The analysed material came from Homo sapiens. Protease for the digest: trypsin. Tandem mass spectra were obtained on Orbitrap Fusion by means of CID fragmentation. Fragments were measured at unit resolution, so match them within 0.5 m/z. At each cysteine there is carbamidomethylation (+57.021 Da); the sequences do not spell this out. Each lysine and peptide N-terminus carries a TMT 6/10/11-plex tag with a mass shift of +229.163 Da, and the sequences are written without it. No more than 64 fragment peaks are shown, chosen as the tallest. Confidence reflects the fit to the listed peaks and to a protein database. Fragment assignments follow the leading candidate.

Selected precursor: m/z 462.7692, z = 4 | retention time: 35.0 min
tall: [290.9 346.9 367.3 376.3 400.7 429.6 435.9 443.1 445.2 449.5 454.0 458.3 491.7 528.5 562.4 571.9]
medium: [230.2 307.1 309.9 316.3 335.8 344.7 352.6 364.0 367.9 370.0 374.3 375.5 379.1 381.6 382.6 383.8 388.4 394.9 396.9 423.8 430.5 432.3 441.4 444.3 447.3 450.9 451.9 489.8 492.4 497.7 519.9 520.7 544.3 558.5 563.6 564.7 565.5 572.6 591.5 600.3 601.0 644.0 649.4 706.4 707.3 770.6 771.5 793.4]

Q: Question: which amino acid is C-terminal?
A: Lysine (K)

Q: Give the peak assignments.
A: 376.3 -> y1; 367.3 -> y2++; 435.9 -> y3++; 528.5 -> y5++; 571.9 -> y6++; 600.3 -> y7++; 644.0 -> y8++; 374.3 -> b2; 562.4 -> b4; 649.4 -> b5; 706.4 -> b6; 793.4 -> b7; 489.8 -> b9++; 558.5 -> b10++; 591.5 -> y7-H2O++; 544.3 -> b4-H2O; 563.6 -> b4 isotope; 707.3 -> b6 isotope

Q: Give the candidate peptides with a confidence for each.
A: GSSTSGSQGHKK 0.99

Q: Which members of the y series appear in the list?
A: y1, y2, y3, y5, y6, y7 and y8.